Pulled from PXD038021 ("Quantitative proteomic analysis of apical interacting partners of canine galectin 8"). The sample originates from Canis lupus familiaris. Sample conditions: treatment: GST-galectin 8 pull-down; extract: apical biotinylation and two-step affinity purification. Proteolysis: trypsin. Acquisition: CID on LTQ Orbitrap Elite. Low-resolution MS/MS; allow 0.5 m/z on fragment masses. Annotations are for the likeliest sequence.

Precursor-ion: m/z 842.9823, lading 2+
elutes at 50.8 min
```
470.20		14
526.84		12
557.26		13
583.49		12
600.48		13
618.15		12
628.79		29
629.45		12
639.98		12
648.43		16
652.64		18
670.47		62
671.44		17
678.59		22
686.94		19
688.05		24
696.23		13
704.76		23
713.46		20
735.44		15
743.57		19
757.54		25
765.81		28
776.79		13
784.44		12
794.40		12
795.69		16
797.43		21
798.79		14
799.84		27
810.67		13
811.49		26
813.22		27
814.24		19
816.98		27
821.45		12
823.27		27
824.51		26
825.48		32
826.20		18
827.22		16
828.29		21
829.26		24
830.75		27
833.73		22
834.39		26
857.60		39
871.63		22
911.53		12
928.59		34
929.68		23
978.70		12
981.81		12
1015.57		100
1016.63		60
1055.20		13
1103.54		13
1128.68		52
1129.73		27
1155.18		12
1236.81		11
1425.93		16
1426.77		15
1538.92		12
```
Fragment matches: b(5) = 557.26; b(6) = 670.47; b(6) 13C = 671.44; y(6) = 743.57; b(7) = 757.54; b(8)-NH3 = 811.49; y(7) = 857.60; y(8)-NH3 = 911.53; y(8) = 928.59; y(8) 13C = 929.68; y(9) = 1015.57; y(9) 13C = 1016.63; y(10) = 1128.68; y(10) 13C = 1129.73; b(13) = 1425.93; b(13) 13C = 1426.77; b(14) = 1538.92
Match: SILDKLSANQQNILK
Estimated confidence: 0.99
Elemental formula: C73H129N21O24
Theoretical neutral mass: 1683.9519 Da
Precursor error: -1.1 ppm
Matched intensity: 39%
Bond coverage: 7 of 14
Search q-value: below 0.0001
Precursor neutral mass: 1683.950 Da